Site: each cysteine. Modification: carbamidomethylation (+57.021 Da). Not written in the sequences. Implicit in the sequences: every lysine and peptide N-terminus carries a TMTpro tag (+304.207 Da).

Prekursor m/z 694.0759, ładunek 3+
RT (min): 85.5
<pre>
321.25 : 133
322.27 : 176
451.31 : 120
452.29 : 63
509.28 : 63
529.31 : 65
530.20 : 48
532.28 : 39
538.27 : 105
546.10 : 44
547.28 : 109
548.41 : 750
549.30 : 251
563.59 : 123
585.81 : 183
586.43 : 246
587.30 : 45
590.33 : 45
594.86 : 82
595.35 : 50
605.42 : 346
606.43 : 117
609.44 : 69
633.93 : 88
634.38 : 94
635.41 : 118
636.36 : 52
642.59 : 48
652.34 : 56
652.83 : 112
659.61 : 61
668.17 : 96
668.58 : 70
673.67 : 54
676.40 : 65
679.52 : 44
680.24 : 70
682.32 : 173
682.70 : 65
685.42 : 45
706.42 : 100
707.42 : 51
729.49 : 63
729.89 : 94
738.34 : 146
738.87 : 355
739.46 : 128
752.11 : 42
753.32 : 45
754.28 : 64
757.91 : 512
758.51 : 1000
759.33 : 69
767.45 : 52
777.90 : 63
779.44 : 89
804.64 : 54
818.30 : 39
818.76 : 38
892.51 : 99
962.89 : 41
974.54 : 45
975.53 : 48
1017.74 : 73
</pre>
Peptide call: DAVTLGLTLDATGPK, probability 0.99
Molecular formula: C80[13C]14H160N18[15N]4O29; Calculated monoisotopic mass: 2079.2073 Da; Mass error: -0.7 ppm; Intensity explained: 41%; Bond coverage: 9 of 14; Protein match: Peptidase S8/S53 domain-containing protein (KY5_3092, A0A291Q8I4); Species: Streptomyces formicae; Observed mass: 2079.206 Da
Peak annotations: 451.31 [y1]; 538.27 [b8(2+)]; 548.41 [y2]; 549.30 [y2 iso1]; 585.81 [b9-H2O(2+)]; 590.33 [b3]; 594.86 [b9(2+)]; 605.42 [y3]; 606.43 [y3 iso1]; 652.83 [b10(2+)]; 706.42 [y4]; 707.42 [y4 iso1]; 738.87 [b12(2+)]; 757.91 [b13-H2O(2+)]; 892.51 [y6]; 974.54 [b7]

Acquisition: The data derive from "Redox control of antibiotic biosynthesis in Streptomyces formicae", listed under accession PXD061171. Species of origin: Streptomyces formicae. Sample details: material: whole-cell biomass; medium: SFM agar; time: 5 days growth. The digesting enzyme was trypsin. Acquisition: CID on Orbitrap Eclipse. The fragment scans are low resolution (about ±0.5 m/z).